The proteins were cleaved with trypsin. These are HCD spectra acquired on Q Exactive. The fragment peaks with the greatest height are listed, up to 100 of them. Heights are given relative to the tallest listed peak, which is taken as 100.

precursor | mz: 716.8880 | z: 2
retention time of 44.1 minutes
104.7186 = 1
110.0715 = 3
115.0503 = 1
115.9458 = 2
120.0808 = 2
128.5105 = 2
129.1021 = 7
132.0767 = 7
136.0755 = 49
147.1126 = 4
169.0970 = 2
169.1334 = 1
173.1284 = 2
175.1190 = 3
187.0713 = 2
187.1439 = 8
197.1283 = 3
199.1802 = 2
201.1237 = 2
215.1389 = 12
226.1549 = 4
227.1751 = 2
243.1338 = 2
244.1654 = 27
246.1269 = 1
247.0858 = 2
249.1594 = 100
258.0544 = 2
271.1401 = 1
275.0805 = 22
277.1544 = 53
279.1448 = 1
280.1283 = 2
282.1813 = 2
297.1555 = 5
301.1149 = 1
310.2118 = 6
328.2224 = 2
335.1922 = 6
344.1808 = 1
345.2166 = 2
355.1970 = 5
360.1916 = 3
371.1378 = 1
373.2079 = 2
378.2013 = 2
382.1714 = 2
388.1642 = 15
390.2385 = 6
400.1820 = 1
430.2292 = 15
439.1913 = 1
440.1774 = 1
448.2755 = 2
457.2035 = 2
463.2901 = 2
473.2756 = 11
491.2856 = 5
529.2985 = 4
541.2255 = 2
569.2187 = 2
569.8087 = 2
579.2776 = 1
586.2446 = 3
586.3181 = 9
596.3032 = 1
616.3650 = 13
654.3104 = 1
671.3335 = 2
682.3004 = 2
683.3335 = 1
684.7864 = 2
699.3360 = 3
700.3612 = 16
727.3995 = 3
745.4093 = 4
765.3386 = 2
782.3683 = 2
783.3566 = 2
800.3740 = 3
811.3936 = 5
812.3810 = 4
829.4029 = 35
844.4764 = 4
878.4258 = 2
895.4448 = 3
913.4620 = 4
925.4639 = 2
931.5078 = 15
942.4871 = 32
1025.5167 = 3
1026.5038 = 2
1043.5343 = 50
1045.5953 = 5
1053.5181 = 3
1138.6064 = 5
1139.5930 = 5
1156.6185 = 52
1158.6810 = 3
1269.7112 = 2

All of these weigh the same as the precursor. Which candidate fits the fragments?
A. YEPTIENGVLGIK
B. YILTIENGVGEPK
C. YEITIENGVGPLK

Option B. Matched ions (b and y): 2 for A, 15 for B and 2 for C.

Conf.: 0.99
Explained peaks: 147.1126 y1, 244.1654 y2, 373.2079 y3, 430.2292 y4, 529.2985 y5, 586.3181 y6, 700.3612 y7, 829.4029 y8, 942.4871 y9, 1043.5343 y10, 1156.6185 y11, 1269.7112 y12, 277.1544 b2, 390.2385 b3, 491.2856 b4, 129.1021 y1-18, 226.1549 y2-18, 355.1970 y3-18, 683.3335 y7-17, 811.3936 y8-18, 812.3810 y8-17, 925.4639 y9-17, 1025.5167 y10-18, 1026.5038 y10-17, 1138.6064 y11-18, 1139.5930 y11-17, 569.8087 y11-18^2, 473.2756 b4-18, 249.1594 a2, 463.2901 a4, 187.0713 internal-GE, 187.1439 internal-LT-28, 197.1283 internal-LT-18, 199.1802 internal-IL-28, 215.1389 internal-LT, 227.1751 internal-IL, 243.1338 internal-IE, 271.1401 internal-NGV, 301.1149 internal-ENG, 310.2118 internal-ILT-18, 328.2224 internal-ILT, 344.1808 internal-TIE, 400.1820 internal-ENGV, 136.0755 Y immonium